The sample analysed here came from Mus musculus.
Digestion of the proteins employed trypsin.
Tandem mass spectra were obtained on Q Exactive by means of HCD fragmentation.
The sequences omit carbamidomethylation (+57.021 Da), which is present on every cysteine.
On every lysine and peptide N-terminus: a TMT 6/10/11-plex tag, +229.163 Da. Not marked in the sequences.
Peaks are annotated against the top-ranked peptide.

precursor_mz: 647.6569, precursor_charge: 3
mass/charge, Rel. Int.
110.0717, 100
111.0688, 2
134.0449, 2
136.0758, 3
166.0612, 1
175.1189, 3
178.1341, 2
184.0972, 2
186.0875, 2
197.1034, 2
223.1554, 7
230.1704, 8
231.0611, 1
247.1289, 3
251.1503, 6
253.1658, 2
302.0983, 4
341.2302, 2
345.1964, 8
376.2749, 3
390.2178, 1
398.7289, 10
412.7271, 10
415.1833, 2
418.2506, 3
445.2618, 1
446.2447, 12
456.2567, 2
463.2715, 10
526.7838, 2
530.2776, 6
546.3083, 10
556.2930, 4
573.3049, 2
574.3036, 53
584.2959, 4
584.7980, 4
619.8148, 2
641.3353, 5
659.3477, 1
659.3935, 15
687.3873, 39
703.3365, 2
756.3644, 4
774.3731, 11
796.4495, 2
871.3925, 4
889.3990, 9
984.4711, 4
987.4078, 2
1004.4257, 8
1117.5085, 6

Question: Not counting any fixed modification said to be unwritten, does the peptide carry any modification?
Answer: No, nothing to report.

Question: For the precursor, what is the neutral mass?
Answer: Neutral mass = 3 × (m/z − 1.00728) = 1939.949 Da.

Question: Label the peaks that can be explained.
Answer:
m/z 134.0449: y(1)
m/z 703.3365: y(6)
m/z 774.3731: y(7)
m/z 889.3990: y(8)
m/z 1004.4257: y(9)
m/z 1117.5085: y(10)
m/z 345.1964: b(1)
m/z 446.2447: b(2)
m/z 574.3036: b(3)
m/z 687.3873: b(4)
m/z 412.7271: b(5)++
m/z 526.7838: b(7)++
m/z 584.2959: b(8)++
m/z 619.8148: b(9)++
m/z 231.0611: y(2)-H2O
m/z 756.3644: y(7)-H2O
m/z 871.3925: y(8)-H2O
m/z 987.4078: y(9)-NH3
m/z 556.2930: b(3)-H2O
m/z 418.2506: a(2)
m/z 546.3083: a(3)
m/z 659.3935: a(4)
m/z 186.0875: int. GQ
m/z 223.1554: int. LH-CO
m/z 251.1503: int. LH
m/z 302.0983: int. DDA
m/z 341.2302: int. ALR
m/z 415.1833: int. LDDA
m/z 456.2567: int. DALR
m/z 110.0717: imm. H
m/z 230.1704: intact tag
m/z 584.7980: b(8)++ iso1

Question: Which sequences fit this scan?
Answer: DTQLHLDDALRGQDD (0.99)

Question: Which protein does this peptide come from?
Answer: Myosin-4 (Myh4, Q5SX39), residues 1656 to 1670.